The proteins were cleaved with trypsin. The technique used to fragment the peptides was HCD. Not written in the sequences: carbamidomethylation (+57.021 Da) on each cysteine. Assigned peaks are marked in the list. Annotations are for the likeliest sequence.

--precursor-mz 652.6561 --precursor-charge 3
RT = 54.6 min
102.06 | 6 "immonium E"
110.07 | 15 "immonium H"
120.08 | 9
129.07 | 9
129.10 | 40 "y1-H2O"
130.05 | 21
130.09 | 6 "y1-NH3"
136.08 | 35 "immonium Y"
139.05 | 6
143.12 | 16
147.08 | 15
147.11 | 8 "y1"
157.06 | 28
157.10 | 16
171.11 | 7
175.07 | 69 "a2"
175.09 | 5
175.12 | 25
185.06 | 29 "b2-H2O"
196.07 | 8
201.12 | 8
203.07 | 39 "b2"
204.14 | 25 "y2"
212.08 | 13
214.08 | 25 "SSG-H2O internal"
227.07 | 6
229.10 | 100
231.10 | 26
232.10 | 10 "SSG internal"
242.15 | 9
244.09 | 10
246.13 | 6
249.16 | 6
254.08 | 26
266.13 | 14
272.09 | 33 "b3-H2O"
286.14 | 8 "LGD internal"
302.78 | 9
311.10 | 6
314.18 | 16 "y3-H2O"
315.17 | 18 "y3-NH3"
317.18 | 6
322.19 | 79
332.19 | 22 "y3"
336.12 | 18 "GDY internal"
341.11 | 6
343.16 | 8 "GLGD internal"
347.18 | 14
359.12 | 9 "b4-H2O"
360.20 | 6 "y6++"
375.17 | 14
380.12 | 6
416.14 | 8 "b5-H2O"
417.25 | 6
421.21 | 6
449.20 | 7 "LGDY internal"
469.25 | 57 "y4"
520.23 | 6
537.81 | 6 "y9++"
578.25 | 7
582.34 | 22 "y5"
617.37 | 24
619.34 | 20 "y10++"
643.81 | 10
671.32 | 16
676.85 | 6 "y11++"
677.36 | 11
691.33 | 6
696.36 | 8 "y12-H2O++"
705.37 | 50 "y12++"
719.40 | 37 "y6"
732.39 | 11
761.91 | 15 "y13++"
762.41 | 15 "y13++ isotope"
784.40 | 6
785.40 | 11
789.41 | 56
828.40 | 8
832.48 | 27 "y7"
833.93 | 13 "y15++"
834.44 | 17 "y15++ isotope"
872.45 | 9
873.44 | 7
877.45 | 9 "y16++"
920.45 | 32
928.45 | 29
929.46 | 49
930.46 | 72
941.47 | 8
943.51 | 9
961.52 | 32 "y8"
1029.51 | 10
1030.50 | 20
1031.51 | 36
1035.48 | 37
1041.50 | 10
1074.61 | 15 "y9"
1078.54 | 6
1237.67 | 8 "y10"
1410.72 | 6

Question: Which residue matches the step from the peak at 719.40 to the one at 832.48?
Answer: The observed gap, 113.08, agrees with the residue mass of leucine or isoleucine (L/I), 113.08.

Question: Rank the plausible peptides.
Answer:
- DSSSGLGDYLELHIHQGK, 99%

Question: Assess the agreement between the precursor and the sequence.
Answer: Theory gives m/z 652.6534; the error is then +4.1 ppm.

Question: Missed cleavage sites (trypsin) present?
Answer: Zero.